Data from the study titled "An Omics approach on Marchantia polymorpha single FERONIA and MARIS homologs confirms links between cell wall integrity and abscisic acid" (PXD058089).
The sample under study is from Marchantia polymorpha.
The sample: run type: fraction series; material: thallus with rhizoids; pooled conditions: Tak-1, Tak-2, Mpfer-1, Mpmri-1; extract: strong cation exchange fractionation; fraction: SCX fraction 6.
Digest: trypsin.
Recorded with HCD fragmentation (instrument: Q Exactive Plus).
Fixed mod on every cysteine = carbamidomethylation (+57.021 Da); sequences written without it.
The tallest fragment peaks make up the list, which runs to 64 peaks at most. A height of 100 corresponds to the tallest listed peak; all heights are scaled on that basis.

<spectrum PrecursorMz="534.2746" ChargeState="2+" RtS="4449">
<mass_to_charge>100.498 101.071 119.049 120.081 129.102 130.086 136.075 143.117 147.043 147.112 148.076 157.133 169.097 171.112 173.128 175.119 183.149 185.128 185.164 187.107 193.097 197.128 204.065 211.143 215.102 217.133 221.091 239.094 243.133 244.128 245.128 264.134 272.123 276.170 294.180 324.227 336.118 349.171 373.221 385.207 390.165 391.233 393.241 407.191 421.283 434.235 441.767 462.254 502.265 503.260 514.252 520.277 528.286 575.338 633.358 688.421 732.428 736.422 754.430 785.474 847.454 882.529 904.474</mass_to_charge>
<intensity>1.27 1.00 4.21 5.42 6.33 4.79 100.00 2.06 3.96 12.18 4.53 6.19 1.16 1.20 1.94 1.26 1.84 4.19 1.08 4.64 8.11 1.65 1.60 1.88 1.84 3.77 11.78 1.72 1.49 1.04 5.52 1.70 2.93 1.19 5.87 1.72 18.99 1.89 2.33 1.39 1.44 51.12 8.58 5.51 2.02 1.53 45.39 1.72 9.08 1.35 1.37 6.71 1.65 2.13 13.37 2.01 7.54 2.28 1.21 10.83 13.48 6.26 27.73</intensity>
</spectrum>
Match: YGDVLEPFK
Conf.: 99%
PTMs: none
Explained intensity: 69%
Cleavages seen: 8 of 8
Precursor neutral mass: 1066.535 Da
Order not fixed by the main ion series: none
Fragment ions:
y1 147.112
y2 294.180
y3 391.233
y4 520.277
y5 633.358
y6 732.428
y7 847.454
y8 904.474
b2 221.091
b3 336.118
y1-H2O 129.102
y1-NH3 130.086
y2-H2O 276.170
y3-H2O 373.221
y4-H2O 502.265
a2 193.097
DV-CO internal 187.107
DV internal 215.102
PF-CO internal 217.133
LE internal 243.133
PF internal 245.128
GDV internal 272.123
GDVL internal 385.207
imm(F) 120.081
imm(Y) 136.075
Probable co-eluting peptide: LAPPLIISDK/2 at m/z 533.83, with b2 185.128, y3 349.171, y4 462.254, y5 575.338, y6 688.421, y7 785.474, y8 882.529